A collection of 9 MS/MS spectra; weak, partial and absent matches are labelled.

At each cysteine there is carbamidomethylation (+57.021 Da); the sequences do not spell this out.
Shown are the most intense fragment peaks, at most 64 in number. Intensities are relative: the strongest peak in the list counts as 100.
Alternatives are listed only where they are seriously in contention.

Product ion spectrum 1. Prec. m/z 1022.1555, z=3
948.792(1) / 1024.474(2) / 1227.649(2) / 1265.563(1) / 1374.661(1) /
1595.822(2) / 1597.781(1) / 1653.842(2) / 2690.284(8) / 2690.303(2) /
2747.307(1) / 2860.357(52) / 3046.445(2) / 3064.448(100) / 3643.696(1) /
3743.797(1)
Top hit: GFP(ox)GPP(ox)GPDGLPGSM(ox)GPP(ox)GTPSVDHGFLVTR [doubtful]; GFP(ox)GPP(ox)GPDGLP(ox)GSMGP(ox)PGTPSVDHGFLVTR [doubtful]
Fragment assignments under the best match: b11 = 1024.474, y11 = 1227.649, y15 = 1595.822, y27 = 2690.284, y28 = 2747.307, y29 = 2860.357, prec = 3064.448

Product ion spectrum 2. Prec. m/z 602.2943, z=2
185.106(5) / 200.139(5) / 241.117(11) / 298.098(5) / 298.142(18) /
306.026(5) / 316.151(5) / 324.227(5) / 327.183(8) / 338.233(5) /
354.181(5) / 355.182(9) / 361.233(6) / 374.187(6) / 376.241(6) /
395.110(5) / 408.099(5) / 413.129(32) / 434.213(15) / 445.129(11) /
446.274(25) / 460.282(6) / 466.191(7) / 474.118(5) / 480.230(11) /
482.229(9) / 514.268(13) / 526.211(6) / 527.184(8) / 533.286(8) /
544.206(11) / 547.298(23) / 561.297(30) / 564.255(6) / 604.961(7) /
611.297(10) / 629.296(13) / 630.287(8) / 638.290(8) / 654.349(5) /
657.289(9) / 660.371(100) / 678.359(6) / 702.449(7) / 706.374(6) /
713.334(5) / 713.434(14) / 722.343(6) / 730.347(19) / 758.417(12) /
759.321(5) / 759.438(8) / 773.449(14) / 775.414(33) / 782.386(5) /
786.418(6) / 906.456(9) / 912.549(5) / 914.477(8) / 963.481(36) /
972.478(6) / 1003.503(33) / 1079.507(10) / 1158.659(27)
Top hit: (+26)-VDGMDILCVR [fairly confident]
Modified residues: an acetaldehyde adduct on the N-terminus | Bond coverage: 6 of 9
Fragment assignments: b2 = 241.117, b3 = 298.142, y3 = 434.213, b5 = 544.206, y4 = 547.298, a6 = 629.296, b6 = 657.289, y6 = 775.414, y7 = 906.456, y8 = 963.481

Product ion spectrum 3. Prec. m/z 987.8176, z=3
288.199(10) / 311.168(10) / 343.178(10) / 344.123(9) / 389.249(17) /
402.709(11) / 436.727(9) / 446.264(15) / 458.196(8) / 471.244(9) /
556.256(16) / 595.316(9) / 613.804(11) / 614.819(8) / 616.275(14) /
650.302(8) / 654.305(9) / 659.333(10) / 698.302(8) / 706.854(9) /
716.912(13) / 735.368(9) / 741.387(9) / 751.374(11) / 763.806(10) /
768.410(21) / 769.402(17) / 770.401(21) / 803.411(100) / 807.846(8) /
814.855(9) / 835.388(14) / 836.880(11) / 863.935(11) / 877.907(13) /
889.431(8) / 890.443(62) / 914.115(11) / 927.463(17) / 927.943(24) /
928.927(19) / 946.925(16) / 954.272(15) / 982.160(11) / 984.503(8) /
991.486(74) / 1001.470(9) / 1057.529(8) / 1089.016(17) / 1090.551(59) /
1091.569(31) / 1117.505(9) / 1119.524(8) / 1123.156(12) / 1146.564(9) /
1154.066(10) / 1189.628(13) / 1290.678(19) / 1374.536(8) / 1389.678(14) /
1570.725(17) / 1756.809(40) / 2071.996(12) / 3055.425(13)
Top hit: GQPLCVLSAMK(bio)METVVTSPMEGTIR [fairly confident]
Modified residues: biotinylation on K11 | Bond coverage: 12 of 24
Fragment assignments: y2 = 288.199, y3 = 389.249, y8-H2O(2+) = 436.727, b5 = 556.256, y11(2+) = 595.316, b7-NH3 = 751.374, b7 = 768.410, y7 = 803.411, b14-H2O(2+) = 877.907, y8 = 890.443, b15-NH3(2+) = 927.943, prec-NH3(3+) = 982.160, y9 = 991.486, b10 = 1057.529, y18-NH3(2+) = 1089.016, y10 = 1090.551, y19(2+) = 1154.066, y11 = 1189.628, y12 = 1290.678, b17 = 2071.996

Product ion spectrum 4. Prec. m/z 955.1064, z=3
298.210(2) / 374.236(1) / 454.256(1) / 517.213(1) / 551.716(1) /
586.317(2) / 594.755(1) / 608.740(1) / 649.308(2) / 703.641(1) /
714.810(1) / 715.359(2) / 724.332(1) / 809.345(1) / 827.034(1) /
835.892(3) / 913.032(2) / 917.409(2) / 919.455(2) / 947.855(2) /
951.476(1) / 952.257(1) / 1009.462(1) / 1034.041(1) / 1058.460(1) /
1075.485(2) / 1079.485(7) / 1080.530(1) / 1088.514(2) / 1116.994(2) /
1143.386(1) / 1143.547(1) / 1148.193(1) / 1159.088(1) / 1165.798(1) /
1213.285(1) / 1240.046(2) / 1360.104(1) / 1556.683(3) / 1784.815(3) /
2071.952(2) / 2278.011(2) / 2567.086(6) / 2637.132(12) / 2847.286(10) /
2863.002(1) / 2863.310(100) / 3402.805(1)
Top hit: unknown

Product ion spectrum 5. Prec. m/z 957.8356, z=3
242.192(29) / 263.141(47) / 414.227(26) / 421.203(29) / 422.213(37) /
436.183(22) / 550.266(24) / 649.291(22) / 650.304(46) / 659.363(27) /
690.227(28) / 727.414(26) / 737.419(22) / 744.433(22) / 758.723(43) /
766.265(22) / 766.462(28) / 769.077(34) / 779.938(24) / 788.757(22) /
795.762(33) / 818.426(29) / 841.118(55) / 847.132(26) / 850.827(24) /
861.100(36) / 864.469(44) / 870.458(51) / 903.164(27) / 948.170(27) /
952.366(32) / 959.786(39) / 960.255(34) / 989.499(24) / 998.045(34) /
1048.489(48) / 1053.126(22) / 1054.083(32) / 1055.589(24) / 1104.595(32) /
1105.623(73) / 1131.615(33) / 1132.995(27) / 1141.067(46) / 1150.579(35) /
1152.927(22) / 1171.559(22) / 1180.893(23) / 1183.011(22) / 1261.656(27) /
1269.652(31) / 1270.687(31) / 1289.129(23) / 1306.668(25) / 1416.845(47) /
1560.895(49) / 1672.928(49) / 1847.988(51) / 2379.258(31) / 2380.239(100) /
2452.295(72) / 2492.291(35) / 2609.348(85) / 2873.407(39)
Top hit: LKPAFIKPYGTVTAANSSFLTDGASAML [fairly confident]
Modified residues: none | Bond coverage: 10 of 27
Fragment assignments: y2 = 263.141, y4 = 421.203, internal NSSF = 436.183, b14(2+) = 744.433, b15(2+) = 779.938, b20(2+) = 1054.083, b21(2+) = 1104.595, b25(2+) = 1269.652, y26-H2O(2+) = 1306.668, b13 = 1416.845, b16 = 1672.928, b23 = 2380.239, b26 = 2609.348

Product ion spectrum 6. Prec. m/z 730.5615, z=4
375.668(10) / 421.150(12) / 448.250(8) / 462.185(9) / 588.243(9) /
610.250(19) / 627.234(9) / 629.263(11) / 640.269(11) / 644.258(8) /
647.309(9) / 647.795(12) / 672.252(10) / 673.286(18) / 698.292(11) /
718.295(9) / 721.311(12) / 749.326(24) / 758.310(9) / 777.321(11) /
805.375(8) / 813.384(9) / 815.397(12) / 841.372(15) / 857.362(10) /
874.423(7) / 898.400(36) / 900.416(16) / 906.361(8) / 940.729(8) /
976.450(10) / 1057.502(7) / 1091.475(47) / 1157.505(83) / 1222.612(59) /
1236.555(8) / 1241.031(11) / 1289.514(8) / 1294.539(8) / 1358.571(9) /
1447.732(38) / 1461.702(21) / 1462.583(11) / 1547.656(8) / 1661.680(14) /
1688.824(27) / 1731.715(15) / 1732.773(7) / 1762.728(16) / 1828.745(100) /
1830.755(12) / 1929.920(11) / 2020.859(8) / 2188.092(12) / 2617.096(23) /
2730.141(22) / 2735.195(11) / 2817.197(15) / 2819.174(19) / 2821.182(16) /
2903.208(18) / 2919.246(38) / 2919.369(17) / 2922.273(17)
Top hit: TSGGHAEHEGKPYCNHPCYSAMFGPK [fairly confident]
Modified residues: only the fixed ones | Bond coverage: 10 of 25
Fragment assignments: internal PYC = 421.150, y4 = 448.250, b16(3+) = 588.243, y15(3+) = 610.250, b7 = 640.269, y11(2+) = 647.795, internal PYCNH = 672.252, a8 = 749.326, b8 = 777.321, y14-H2O(2+) = 857.362, y8 = 900.416, b9 = 906.361, b11 = 1091.475, y10 = 1157.505, y11 = 1294.539, y14 = 1731.715, b16 = 1762.728, y15 = 1828.745, y22 = 2617.096

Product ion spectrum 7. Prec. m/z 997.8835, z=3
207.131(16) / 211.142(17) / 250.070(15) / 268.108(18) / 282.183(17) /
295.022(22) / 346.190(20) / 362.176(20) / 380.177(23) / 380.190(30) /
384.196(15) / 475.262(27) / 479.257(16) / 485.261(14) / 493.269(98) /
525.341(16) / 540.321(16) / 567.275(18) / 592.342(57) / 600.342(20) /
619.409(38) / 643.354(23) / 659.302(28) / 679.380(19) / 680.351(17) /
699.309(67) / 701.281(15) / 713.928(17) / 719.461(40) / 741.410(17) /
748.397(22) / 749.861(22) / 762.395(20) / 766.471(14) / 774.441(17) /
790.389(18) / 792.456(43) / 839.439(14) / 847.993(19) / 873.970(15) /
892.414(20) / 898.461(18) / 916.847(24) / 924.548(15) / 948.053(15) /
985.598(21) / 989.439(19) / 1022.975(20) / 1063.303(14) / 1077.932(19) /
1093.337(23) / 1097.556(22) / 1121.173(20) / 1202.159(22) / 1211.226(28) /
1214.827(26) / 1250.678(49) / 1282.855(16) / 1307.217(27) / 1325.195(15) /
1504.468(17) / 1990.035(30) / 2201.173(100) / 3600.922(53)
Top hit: EHLLVSIPLLISHLEAESIVVHTYAAH [fairly confident]
Modified residues: none | Bond coverage: 9 of 26
Fragment assignments: b3-H2O = 362.176, b3 = 380.190, b4-H2O = 475.262, b4 = 493.269, b5 = 592.342, b6 = 679.380, y6 = 699.309, b7-H2O = 774.441, b7 = 792.456, b15(2+) = 847.993, b17(2+) = 948.053, y10 = 1097.556, y18 = 1990.035

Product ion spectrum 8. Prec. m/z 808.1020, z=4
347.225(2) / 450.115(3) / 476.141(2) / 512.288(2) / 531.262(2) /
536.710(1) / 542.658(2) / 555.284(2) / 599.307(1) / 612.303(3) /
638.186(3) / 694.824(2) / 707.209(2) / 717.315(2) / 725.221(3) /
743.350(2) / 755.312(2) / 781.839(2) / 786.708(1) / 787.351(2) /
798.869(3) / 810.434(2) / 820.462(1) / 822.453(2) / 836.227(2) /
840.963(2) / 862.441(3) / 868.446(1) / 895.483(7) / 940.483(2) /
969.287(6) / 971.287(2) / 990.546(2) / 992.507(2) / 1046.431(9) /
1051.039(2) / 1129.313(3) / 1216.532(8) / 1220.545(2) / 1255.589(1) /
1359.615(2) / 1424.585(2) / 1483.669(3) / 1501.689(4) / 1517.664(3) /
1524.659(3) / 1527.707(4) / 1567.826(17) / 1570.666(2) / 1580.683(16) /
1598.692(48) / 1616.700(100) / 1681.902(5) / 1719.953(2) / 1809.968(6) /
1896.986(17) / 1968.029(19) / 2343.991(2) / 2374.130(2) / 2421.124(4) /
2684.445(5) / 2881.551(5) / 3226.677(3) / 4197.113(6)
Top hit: CCESTSEDCMASELPEHTIKICQNLSK selected as M+2 [confident]
Modified residues: only the fixed ones | Bond coverage: 14 of 26
Fragment assignments: y3 = 347.225, b3 = 450.115, b5 = 638.186, b6-H2O = 707.209, b6 = 725.221, y14(2+) = 840.963, y7 = 862.441, y16-NH3(2+) = 940.483, b8 = 969.287, y8 = 990.546, b9 = 1129.313, y13 = 1567.826, y15 = 1809.968, y16 = 1896.986, y17 = 1968.029, y20 = 2374.130

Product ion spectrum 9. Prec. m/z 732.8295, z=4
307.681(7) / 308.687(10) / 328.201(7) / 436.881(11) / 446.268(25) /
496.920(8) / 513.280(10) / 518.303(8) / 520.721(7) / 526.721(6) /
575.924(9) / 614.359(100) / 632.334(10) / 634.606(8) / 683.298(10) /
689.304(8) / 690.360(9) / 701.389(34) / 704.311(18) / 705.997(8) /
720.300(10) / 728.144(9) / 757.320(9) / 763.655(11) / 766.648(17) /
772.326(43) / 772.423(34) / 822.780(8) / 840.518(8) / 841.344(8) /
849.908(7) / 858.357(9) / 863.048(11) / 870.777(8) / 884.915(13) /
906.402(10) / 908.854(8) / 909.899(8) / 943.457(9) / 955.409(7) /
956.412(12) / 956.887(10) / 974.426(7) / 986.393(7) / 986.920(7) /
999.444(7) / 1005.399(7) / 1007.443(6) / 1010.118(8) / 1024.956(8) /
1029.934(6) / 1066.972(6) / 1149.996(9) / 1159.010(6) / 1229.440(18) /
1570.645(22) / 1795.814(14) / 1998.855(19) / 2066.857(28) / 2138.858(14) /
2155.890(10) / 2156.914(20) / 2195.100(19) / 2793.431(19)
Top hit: LDNLHSCFCALQALIDSCASPASLAR and a calcium ion in place of two protons (+37.947 Da), position not fixed by the fragments [tentative]
Fragment assignments: y6(2+) = 307.681, y4 = 446.268, y6 = 614.359, y7 = 701.389, y8 = 772.423, b14(2+) = 841.344, y18-H2O(2+) = 943.457, b16(2+) = 955.409, b18-H2O = 2138.858

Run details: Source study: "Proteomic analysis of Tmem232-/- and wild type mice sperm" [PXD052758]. The sample was obtained from Mus musculus. Digestion of the proteins employed trypsin. MS used: timsTOF Pro. Multiply charged fragments may be listed at their singly charged m/z, since the data were charge-deconvoluted.